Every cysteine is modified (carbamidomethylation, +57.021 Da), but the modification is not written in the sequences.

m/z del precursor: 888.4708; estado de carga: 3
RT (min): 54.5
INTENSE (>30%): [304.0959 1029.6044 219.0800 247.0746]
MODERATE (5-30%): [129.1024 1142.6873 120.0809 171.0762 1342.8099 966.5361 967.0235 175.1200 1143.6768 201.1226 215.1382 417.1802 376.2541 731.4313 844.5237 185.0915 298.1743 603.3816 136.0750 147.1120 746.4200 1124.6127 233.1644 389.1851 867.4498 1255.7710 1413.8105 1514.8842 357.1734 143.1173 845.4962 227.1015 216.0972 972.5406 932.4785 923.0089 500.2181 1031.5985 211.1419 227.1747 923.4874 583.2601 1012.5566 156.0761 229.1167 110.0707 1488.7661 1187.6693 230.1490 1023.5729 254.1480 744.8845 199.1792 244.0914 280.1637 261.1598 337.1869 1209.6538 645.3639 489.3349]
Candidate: DMGLTTLSSENTASLLGQLQNITKK
Certainty: confident
Other candidates: nothing close
Modifications: none
Formula: C112H195N31O41S
Theoretical neutral mass: 2662.3847 Da
Neutral mass: 2662.391 Da
Stretches of unproven order: D1-M2, T5-S8, S9-N11, T12-A13, G17-Q18, T23-K24
Peak labels: 147.11: y(1) | 376.25: y(3) | 489.33: y(4) | 603.38: y(5) | 731.43: y(6) | 844.52: y(7) | 1029.60: y(9) | 1142.69: y(10) | 1255.77: y(11) | 1342.81: y(12) | 1514.88: y(14) | 923.01: y(17)++ | 247.07: b(2) | 304.10: b(3) | 417.18: b(4) | 129.10: y(1)-H2O | 500.22: b(5)-H2O | 219.08: a(2) | 389.19: a(4) | 199.18: int(LL-CO) | 201.12: int(LS) | 215.14: int(LT) | 216.10: int(NT) | 227.17: int(LL) | 230.15: int(TK) | 244.09: int(EN)

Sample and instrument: Sample details: run type: standard. The spectra were recorded with HCD fragmentation. Sample: chemically synthesised peptides.